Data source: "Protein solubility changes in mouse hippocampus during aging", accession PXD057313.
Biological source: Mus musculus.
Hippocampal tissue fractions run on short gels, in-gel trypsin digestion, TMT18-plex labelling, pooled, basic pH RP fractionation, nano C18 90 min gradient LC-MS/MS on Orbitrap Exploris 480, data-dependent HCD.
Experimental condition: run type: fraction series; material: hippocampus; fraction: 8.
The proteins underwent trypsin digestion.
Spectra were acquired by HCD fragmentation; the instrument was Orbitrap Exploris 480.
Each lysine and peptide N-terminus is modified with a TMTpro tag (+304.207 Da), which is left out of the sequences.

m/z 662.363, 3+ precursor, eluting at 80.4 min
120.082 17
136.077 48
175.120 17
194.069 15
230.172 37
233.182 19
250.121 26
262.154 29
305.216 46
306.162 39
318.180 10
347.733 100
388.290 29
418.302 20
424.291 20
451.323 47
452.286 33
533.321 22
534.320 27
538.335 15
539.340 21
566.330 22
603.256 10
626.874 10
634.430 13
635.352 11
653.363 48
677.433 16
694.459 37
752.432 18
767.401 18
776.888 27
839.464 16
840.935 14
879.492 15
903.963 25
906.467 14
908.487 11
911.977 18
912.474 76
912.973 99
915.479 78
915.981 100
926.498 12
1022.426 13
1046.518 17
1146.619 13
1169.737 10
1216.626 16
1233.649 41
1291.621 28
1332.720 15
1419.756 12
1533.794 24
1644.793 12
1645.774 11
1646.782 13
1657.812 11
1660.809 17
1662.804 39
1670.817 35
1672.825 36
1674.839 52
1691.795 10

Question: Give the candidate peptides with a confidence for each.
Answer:
1. FNSVSSYSDSRK | 0.99

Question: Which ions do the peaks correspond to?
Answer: y1 (451.323); y3 (694.459); y3(2+) (347.733); y7 (1146.619); y8 (1233.649); y9 (1332.720); y10 (1419.756); y11 (1533.794); y11(2+) (767.401); b1 (452.286); b2 (566.330); b3 (653.363); b4 (752.432); b5 (839.464); b6 (926.498); b9 (1291.621); y3-NH3 (677.433); y5-NH3 (879.492); y8-NH3 (1216.626); b3-H2O (635.352); b6-H2O (908.487); a1 (424.291); a2 (538.335); imm F (120.082); imm Y (136.077); tag ion (305.216)

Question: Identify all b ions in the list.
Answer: b1, b2, b3, b4, b5, b6 and b9.

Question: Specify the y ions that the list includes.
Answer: y1, y3, y7, y8, y9, y10 and y11.